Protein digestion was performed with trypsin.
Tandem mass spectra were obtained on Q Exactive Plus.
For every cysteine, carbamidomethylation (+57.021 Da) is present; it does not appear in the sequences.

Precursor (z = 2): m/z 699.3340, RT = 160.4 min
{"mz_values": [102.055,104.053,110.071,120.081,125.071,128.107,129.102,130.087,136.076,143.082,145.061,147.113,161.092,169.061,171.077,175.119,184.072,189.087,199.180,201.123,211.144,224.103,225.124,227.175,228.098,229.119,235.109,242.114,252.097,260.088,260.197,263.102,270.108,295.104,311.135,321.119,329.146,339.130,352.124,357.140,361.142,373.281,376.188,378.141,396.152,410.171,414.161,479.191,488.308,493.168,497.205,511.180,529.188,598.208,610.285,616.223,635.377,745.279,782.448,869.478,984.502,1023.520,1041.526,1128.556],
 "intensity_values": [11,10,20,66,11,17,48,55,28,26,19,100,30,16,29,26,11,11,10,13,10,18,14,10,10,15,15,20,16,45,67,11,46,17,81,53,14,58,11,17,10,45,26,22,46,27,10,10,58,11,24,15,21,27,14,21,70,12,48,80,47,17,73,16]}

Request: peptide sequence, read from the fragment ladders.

For the precursor at m/z 699.3340 in charge state 2+, the neutral mass is 1396.653 Da.

Stepping through the y ions from the C-terminus, beginning from water plus a proton (19.018):
y1 147.113: +128.095 = K
y2 260.197: +113.084 = L/I
y3 373.281: +113.084 = L/I
y4 488.308: +115.027 = D
y5 635.377: +147.069 = F
y6 782.448: +147.071 = F
y7 869.478: +87.030 = S
y8 984.502: +115.024 = D
y9 1041.526: +57.024 = G
y10 1128.556: +87.030 = S
Spacing between the final y ion and MH+: 269.10 = residues left unassigned

b series, read from the N-terminus, beginning at a proton (1.007):
b(n) 169.061: +168.054 = residues left unassigned
b(n) 270.108: +101.047 = T
b(n) 357.140: +87.032 = S
b(n) 414.161: +57.021 = G
b(n) 529.188: +115.027 = D
b(n) 616.223: +87.035 = S

Combined: [168.054 Da]TSGDSFFDLLK. These steps give only the mass of each gap. L is written for L/I.

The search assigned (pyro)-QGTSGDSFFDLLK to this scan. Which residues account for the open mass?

Gap 168.054 -> (pyro)-QG (168.053)
The peptide's calculated mass is 1396.651 Da.

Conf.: near certain
Annotation:
imm(F) 120.081
y1-H2O 129.102
y1-NH3 130.087
int. SG 145.061
y1 147.113
int. TS-CO 161.092
b2 169.061
int. TS-H2O 171.077
int. TS 189.087
int. LL-CO 199.180
int. DL-CO 201.123
int. LL 227.175
int. DL 229.119
int. SF 235.109
a3 242.114
b3-H2O 252.097
int. SGD 260.088
y2 260.197
int. FD 263.102
b3 270.108
a4 329.146
b4-H2O 339.130
b4 357.140
y3 373.281
int. FDL 376.188
b5-H2O 396.152
int. FFD 410.171
b5 414.161
y4 488.308
int. DSFF 497.205
b6-H2O 511.180
b6 529.188
b7-H2O 598.208
b7 616.223
y5 635.377
b8-H2O 745.279
y6 782.448
y7 869.478
y8 984.502
y9-H2O 1023.520
y9 1041.526
y10 1128.556